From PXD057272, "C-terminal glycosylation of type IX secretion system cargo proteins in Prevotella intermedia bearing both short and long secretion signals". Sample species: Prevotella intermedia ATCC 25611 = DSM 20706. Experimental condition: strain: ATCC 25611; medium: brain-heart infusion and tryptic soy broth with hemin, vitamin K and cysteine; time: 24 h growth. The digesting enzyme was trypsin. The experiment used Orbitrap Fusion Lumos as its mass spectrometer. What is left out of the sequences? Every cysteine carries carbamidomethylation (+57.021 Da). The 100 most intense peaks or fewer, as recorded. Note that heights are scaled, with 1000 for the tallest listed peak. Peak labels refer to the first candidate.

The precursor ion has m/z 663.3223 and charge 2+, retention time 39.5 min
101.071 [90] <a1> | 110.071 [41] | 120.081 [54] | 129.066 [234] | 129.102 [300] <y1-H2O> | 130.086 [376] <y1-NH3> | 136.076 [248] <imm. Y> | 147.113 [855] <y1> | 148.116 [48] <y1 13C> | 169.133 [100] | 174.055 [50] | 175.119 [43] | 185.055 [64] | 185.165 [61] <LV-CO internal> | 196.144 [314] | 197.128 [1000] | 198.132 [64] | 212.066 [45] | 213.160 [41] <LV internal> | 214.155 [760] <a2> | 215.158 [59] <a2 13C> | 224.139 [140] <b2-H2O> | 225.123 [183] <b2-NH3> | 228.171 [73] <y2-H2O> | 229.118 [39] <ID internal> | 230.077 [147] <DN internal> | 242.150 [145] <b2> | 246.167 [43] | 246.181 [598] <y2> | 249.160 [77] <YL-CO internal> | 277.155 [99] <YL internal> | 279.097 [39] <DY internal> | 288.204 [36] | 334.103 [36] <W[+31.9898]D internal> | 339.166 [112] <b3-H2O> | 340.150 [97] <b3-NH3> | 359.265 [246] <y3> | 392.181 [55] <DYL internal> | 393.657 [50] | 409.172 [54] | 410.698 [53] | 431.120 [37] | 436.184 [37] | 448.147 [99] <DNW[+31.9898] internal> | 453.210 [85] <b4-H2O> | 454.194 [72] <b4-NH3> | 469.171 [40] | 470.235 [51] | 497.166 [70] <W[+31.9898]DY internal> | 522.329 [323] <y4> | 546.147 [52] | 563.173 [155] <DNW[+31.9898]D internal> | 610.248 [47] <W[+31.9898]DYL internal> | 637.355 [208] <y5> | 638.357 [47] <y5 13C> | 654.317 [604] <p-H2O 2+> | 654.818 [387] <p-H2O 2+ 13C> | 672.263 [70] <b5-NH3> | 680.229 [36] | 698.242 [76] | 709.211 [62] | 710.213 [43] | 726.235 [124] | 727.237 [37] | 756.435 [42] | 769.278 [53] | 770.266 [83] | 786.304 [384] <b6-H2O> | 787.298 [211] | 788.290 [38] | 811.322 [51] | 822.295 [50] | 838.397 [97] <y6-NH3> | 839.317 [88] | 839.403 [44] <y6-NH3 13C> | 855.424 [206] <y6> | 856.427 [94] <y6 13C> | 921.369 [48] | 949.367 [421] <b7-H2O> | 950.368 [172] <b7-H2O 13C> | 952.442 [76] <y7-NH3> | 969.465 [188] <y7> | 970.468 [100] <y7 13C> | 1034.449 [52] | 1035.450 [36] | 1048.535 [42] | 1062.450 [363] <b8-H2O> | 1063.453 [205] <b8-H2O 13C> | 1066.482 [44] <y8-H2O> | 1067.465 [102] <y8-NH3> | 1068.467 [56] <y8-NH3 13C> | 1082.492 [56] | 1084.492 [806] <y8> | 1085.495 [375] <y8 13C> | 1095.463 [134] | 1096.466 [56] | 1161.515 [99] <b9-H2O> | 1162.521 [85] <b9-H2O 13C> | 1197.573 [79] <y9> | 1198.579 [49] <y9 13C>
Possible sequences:
- QIDNW[+31.9898]DYLVK, probability 0.90
Modifications: dioxidation on W5 | Error: +0.1 ppm | Bond coverage: 9 of 9 | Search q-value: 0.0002 | Observed mass: 1324.630 Da